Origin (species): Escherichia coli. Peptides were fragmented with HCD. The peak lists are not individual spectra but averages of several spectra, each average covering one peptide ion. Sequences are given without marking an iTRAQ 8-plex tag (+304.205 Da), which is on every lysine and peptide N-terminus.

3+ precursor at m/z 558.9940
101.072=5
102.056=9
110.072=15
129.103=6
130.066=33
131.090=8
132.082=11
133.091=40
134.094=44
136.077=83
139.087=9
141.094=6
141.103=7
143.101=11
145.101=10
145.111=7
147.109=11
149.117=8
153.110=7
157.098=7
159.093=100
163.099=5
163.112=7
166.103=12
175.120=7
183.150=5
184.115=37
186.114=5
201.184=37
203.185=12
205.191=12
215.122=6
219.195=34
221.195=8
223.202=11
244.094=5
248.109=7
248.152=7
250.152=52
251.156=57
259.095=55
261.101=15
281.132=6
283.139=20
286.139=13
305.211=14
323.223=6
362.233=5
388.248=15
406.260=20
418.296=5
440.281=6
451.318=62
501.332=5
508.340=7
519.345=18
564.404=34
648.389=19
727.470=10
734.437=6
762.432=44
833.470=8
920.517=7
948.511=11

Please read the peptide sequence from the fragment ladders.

Neutral precursor mass: 1673.960 Da, from m/z 558.9940 at charge 3+.

Reading the y ions from the C-terminus, with water plus a proton (19.018) as the start:
y1 451.318: +432.300 = K(+304.21)
y2 564.404: +113.086 = L/I
y3 727.470: +163.066 = Y
Subtracting the last y ion from MH+: 947.50 = an unresolved gap

Start at 1.007 (a proton) and follow the b series from the N-terminus:
b1 406.260: +405.253 = T with the terminal +304.21
b2 519.345: +113.085 = L/I
b3 648.389: +129.044 = E
b4 762.432: +114.043 = N
b5 948.511: +186.079 = W
Spacing between the final b ion and MH+ minus water: 708.45 = an unresolved gap

The peptide assignment is TIENWYLK, for which the calculated mass is 1673.960 Da. The steps do not tell L from I, so the letters chosen there are not shown by the ladders.

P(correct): 99%
Matched peaks: 451.318 -> y1, 564.404 -> y2, 727.470 -> y3, 406.260 -> b1, 519.345 -> b2, 648.389 -> b3, 762.432 -> b4, 948.511 -> b5, 501.332 -> b2-H2O, 734.437 -> a4, 920.517 -> a5, 102.056 -> imm(E), 136.077 -> imm(Y), 159.093 -> imm(W), 305.211 -> tag ion